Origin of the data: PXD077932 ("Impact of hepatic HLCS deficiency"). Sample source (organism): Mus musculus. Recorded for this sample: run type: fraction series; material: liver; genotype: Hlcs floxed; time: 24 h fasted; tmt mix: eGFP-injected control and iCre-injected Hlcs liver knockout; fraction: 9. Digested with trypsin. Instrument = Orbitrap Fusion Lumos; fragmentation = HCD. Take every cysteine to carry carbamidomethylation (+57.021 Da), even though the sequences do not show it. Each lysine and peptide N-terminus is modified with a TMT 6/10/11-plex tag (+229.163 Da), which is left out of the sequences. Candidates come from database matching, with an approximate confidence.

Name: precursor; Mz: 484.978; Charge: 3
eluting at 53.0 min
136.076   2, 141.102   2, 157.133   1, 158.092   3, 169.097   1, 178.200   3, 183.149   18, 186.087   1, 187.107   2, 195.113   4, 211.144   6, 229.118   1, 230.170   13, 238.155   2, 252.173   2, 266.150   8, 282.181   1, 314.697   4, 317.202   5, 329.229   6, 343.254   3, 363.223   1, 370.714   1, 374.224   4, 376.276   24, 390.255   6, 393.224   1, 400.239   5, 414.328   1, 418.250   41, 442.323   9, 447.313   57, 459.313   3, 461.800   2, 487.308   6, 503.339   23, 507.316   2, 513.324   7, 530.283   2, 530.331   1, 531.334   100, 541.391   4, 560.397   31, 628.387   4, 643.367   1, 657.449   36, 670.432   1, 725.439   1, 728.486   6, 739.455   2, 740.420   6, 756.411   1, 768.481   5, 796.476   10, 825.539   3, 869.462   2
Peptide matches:
#1 STIPPAPLAK | 99%
Molecular formula: C62[13C]8H119N13[15N]2O17
Bonds covered: 9 of 9
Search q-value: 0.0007
Protein match: Hydroxymethylglutaryl-CoA synthase, mitochondrial (Hmgcs2, P54869)
Position in protein: 37-46
Observed mass: 1451.912 Da
Fragment matches:
PA-CO internal 141.102
PA internal 169.097
IP-CO internal 183.149
PP internal 195.113
IP internal 211.144
cleaved tag 230.170
PPA internal 266.150
APL internal 282.181
b1 317.202
y4^2 329.229
y1 376.276
a2 390.255
b2-H2O 400.239
b2 418.250
y2 447.313
y7^2 461.800
a3 503.339
b3-H2O 513.324
b3 531.334
y3 560.397
b4 628.387
y4 657.449
b5 725.439
y5 728.486
a6 768.481
b6 796.476
y6 825.539